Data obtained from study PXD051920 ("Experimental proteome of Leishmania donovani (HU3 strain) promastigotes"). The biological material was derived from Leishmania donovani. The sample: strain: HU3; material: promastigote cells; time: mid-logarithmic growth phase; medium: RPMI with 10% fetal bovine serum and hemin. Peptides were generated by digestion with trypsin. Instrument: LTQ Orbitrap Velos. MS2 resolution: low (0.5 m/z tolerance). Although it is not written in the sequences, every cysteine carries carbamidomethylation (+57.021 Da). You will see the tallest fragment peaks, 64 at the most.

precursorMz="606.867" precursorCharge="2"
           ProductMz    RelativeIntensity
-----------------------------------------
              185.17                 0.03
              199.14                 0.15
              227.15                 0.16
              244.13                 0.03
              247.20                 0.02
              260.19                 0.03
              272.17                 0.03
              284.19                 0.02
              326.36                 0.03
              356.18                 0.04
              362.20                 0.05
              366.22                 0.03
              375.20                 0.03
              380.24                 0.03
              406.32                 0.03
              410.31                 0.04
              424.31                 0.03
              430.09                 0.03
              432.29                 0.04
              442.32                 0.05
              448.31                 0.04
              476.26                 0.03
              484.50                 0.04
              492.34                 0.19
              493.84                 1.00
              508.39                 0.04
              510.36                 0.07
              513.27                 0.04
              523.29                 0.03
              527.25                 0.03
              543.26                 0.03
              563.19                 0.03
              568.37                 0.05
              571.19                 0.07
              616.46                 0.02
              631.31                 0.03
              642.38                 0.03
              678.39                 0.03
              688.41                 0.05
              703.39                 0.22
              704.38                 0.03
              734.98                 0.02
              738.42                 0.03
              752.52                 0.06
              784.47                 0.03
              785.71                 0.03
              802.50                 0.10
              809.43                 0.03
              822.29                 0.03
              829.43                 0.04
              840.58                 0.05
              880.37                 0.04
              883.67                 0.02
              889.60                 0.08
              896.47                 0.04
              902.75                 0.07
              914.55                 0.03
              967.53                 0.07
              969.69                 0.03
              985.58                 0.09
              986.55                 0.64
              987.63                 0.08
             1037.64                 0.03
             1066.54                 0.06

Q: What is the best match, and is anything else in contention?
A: ILPSVSNEILK, probability 0.99

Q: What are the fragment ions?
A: {"y2 +LK": 260.19, "y5 +NEI": 616.46, "y6 +S": 703.39, "y7 +V": 802.50, "y8 +S": 889.60, "y9 +P": 986.55, "y9(2+)": 493.84, "b2 +IL": 227.15, "b5 +PSV": 510.36, "b8 +SNE": 840.58, "b10 +IL": 1066.54, "y7-18": 784.47, "b5-18": 492.34, "a2": 199.14, "y6 M+1": 704.38, "y9 M+1": 987.63}

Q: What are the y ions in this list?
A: y2, y5, y6, y7, y8 and y9.

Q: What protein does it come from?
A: Prohibitin (CGC20_37005, A0A3S7WU67), residues 114 to 124 (shared; other genes: 1).